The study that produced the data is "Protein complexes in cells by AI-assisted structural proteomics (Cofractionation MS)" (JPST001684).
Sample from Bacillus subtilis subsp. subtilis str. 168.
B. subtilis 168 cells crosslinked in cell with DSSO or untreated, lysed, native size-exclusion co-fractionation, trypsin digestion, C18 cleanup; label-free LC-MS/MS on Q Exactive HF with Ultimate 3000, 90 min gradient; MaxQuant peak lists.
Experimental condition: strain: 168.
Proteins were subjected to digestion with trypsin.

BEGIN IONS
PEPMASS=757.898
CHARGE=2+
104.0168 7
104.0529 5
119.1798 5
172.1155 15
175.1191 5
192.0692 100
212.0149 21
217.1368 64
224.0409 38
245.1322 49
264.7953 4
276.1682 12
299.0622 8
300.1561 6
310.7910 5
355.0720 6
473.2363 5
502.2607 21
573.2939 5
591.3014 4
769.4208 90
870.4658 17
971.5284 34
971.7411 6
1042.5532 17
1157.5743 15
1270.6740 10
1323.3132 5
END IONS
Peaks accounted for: 175.1191: y(1) +R; 276.1682: y(2) +T; 502.2607: y(4) +PE; 573.2939: y(5) +A; 769.4208: y(7) +PV; 870.4658: y(8) +T; 971.5284: y(9) +T; 1042.5532: y(10) +A; 1157.5743: y(11) +D; 1270.6740: y(12) +L; 245.1322: b(2) +MI; 473.2363: b(4) +LD; 217.1368: a(2); 300.1561: int(LDA); 104.0529: M immonium
Interpretation: MILDATTPVAPETR [0.99]
Modifications: none
Elemental formula: C65H111N17O22S
Cleavages seen: 10 of 13
Source protein: Phenolic acid decarboxylase (bsdC, P94405)
Position in protein: 434-447
Neutral mass: 1513.781 Da
Residues the ladder does not order: M1-I2, P8-V9, P11-E12